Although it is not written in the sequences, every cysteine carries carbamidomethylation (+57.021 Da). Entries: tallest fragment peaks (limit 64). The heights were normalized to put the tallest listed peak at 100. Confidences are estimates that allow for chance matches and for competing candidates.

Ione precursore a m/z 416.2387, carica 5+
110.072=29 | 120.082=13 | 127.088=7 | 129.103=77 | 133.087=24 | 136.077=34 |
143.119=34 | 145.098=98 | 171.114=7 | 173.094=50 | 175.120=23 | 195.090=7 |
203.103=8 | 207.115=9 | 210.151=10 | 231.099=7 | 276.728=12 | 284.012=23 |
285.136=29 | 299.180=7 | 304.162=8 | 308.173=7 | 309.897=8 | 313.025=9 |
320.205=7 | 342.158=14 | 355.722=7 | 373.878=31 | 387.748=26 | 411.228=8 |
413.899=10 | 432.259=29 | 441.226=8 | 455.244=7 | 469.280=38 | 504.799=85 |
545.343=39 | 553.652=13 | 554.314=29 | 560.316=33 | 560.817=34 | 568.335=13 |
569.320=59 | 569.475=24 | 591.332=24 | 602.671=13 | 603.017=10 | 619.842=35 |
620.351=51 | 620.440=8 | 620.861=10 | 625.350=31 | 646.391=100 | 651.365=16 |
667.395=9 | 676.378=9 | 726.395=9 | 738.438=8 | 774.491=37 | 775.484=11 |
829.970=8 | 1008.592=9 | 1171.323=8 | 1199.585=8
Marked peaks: y1 +R 175.120, y2 +E 304.162, y3 +K 432.259, y4 +L 545.343, y5 +T 646.391, y6 +K 774.491, y6++ 387.748, y7++ +Y 469.280, y8 +A 1008.592, y8++ 504.799, y9++ +E 569.320, y10++ +T 619.842, y11++ +L 676.378, y14++ +HGL 829.970, y14+++ 553.652, y15+++ +F 602.671, b2 +TA 173.094, b7 726.395, y9-H2O++ 560.316, a2 145.098, AV-CO internal 143.119, AV internal 171.114, HG internal 195.090, TE-CO internal 203.103, TE internal 231.099, FH internal 285.136, HGL internal 308.173, FHG internal 342.158, VFHG internal 441.226, AVFH internal 455.244, imm H 110.072, imm F 120.082, imm Y 136.077, y9-H2O++ M+1 560.817
Proposed sequence: TAVFHGLLTEAYKTLKER, probability 0.99
Modified residues: none | Chemical formula: C95H153N25O27 | Error: +9.8 ppm | Explained intensity: 65% | Backbone bonds with an ion: 14 of 17 | Protein's organism: Homo sapiens

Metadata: Species sampled: Homo sapiens. Protease for the digest: trypsin. For these spectra the fragmentation method was HCD.